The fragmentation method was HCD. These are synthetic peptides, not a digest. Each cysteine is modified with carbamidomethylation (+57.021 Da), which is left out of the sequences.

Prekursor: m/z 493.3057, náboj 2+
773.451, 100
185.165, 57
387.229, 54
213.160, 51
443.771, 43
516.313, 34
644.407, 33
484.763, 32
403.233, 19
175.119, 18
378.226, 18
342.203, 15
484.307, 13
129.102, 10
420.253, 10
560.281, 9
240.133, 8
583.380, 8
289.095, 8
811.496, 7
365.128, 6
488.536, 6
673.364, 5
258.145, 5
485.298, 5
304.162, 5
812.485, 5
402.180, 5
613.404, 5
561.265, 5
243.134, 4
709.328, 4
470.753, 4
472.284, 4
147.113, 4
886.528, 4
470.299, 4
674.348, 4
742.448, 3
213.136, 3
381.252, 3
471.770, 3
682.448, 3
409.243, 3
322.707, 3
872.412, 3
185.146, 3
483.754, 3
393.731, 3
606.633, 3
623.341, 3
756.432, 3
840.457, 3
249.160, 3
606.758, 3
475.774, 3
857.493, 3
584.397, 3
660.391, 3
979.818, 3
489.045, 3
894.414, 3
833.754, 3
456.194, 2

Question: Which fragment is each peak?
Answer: y1 175.119, y2 304.162, y3 403.233, y4 516.313, y5 644.407, y5^2+ 322.707, y6 773.451, y6^2+ 387.229, y7 886.528, y7^2+ 443.771, b2 213.160, b3 342.203, b4 470.299, b5 583.380, b6 682.448, b7 811.496, y6-17 756.432, y6-18^2+ 378.226, a2 185.165, prec-18^2+ 484.307, EK-18 internal 240.133, IE internal 243.134, EK internal 258.145

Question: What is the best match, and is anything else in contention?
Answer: VIEKLVER (0.99)